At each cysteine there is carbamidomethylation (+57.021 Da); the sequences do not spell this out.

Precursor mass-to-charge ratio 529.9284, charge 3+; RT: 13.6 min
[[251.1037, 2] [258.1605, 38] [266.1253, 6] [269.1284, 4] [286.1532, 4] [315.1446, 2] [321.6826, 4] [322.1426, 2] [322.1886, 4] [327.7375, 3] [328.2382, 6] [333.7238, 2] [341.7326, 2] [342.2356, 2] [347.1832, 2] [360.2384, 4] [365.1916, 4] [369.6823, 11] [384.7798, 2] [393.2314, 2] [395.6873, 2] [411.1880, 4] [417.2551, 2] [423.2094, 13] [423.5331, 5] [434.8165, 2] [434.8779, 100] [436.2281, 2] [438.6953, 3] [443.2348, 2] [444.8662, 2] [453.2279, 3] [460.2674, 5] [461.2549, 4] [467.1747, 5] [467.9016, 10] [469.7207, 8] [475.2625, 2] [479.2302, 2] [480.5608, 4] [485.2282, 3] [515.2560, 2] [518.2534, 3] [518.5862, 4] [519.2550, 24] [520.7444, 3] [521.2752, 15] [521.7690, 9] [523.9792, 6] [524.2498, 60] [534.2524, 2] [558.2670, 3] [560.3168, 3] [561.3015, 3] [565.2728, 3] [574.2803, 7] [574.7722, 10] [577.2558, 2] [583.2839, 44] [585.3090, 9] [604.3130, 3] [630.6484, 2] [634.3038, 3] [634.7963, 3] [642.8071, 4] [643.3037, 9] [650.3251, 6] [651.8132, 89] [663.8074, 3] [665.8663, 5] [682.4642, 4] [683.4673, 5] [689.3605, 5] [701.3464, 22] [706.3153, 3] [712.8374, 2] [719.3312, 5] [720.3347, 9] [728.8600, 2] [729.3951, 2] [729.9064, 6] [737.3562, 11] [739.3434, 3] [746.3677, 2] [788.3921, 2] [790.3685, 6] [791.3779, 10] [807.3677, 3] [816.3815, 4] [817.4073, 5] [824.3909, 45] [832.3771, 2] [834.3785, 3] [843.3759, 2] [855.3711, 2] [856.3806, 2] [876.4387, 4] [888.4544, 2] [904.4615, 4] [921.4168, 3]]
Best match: WVHQVAEYDRER, 99%
Modified residues: none
Precursor error: +2.8 ppm
Protein: L-lysine 2,3-aminomutase (MXAN_4699, Q1D3A8)
Organism: Myxococcus xanthus
Order not shown by the fragments: A6-E7, Y8-D9, E11-R12
Ion assignments: 460.2674 is y3, 369.6823 is y5++, 469.7207 is y7++, 519.2550 is y8++, 583.2839 is y9++, 651.8132 is y10++, 434.8779 is y10+++, 701.3464 is y11++, 467.9016 is y11+++, 286.1532 is b2, 423.2094 is b3, 642.8071 is b10++, 443.2348 is y3-NH3, 558.2670 is y4-NH3, 720.3347 is y5-H2O, 921.4168 is y7-NH3, 574.2803 is y9-H2O++, 574.7722 is y9-NH3++, 643.3037 is y10-NH3++, 534.2524 is b4-NH3, 634.3038 is b10-NH3++, 258.1605 is a2, 524.2498 is parent-NH3+++, 266.1253 is int. HQ, 365.1916 is int. VHQ, 436.2281 is int. HQVA

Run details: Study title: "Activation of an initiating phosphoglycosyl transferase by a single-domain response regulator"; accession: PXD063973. Species of origin: Myxococcus xanthus DK 1622. Experimental condition: strain: DK1622 background; material: cells. The proteins had been digested by trypsin. Fragmentation: HCD; instrument: Orbitrap Exploris 480.